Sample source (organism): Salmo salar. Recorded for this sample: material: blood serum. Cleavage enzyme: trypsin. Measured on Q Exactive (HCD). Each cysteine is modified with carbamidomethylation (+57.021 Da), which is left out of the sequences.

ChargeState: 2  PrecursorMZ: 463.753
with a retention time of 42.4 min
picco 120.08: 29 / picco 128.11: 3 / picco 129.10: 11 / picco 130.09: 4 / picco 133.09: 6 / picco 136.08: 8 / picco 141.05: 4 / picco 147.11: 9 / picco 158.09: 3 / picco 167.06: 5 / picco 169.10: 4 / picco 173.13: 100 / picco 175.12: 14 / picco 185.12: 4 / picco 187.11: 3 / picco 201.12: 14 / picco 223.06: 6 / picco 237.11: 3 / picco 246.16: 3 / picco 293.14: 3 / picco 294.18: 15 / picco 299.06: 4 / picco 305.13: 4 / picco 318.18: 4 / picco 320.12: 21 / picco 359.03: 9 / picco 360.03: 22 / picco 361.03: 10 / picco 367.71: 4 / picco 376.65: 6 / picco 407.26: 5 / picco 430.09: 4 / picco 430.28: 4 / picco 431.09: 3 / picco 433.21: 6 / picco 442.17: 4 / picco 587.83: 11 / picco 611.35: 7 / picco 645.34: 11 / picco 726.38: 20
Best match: SLDGFLFK
How sure: 99%
Next best: none close
Molecular formula: C45H67N9O12
Calculated monoisotopic mass: 925.4909 Da
Cleavages seen: 5 of 7
Protein's organism: Salmo salar
Precursor neutral mass: 925.491 Da
Stretches of unproven order: S1-L2, G4-F5
Fragment assignments: {"147.11": "y1", "294.18": "y2", "407.26": "y3", "611.35": "y5", "726.38": "y6", "201.12": "b2", "129.10": "y1-H2O", "130.09": "y1-NH3", "173.13": "a2", "318.18": "internal GFL", "320.12": "internal DGF", "433.21": "internal LDGF", "120.08": "imm(F)"}